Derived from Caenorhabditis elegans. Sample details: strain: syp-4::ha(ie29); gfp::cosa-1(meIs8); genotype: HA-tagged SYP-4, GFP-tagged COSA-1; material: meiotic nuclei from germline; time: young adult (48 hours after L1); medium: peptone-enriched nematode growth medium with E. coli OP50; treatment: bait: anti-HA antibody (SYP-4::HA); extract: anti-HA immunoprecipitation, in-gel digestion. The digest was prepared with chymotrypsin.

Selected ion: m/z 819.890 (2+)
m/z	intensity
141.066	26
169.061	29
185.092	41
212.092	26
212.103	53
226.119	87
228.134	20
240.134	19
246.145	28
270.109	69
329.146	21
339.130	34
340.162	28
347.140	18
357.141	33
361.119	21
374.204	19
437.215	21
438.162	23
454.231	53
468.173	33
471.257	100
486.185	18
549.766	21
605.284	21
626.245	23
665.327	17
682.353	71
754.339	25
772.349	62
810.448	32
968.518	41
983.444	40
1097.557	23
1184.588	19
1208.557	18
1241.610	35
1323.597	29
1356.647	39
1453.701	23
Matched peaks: [(246.15, "y2"), (374.20, "y3"), (471.26, "y4"), (682.35, "y6"), (810.45, "y7"), (968.52, "y9"), (1097.56, "y10"), (1184.59, "y11"), (1241.61, "y12"), (1356.65, "y13"), (1453.70, "y14"), (754.34, "b15++"), (228.13, "y2-H2O"), (454.23, "y4-NH3"), (665.33, "y6-NH3"), (169.06, "b2-NH3"), (438.16, "b5-NH3"), (212.10, "int(NP)"), (226.12, "int(PQ)"), (270.11, "int(PDG)"), (340.16, "int(NPQ)"), (357.14, "int(PDGS)"), (437.22, "int(PNPQ)"), (486.19, "int(PDGSE)")]
Candidate: ANPDGSEGTKPNPQNL
Match confidence: 0.99
PTMs: none
Formula: C67H107N21O27
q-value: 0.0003
Species: Caenorhabditis elegans
Order not shown by the fragments: A1-N2, G8-T9, P11-N12